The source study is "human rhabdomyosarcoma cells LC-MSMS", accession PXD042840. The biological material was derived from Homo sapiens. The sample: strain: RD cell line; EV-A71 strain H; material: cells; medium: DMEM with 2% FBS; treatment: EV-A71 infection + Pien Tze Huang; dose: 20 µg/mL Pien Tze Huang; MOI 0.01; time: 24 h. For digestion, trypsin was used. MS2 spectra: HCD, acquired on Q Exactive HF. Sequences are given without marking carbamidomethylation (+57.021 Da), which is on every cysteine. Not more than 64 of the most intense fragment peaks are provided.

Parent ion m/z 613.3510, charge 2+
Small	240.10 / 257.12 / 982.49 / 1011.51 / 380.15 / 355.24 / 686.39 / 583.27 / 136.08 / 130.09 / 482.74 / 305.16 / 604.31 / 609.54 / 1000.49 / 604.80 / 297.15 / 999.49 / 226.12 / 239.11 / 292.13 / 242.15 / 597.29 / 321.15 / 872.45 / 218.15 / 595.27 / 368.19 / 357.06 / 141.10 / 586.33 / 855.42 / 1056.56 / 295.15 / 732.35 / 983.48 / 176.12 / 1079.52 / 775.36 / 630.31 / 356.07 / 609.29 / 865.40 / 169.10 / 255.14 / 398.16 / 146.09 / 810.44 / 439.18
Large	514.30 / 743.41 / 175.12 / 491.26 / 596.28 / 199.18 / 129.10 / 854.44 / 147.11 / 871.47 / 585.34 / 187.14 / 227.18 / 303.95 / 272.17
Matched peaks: 129.10: y_1-H2O; 130.09: y_1-NH3; 147.11: y_1; 199.18: a_2; 218.15: y_2; 227.18: b_2; 355.24: b_3; 491.26: y_10-H2O²⁺; 514.30: y_5; 585.34: y_6; 686.39: y_7; 743.41: y_8; 854.44: y_9-NH3; 871.47: y_9; 982.49: y_10-NH3
Assignment: LLQQGTAPAQAK, 99%
Formula: C53H92N16O17
Theoretical neutral mass: 1224.6826 Da
Bonds covered: 8 of 11
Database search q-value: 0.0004
Protein match: Transcriptional repressor p66-alpha (GATAD2A, Q86YP4)
Taxon: Homo sapiens
Observed mass: 1224.687 Da
Order not fixed by the main ion series: P8-Q10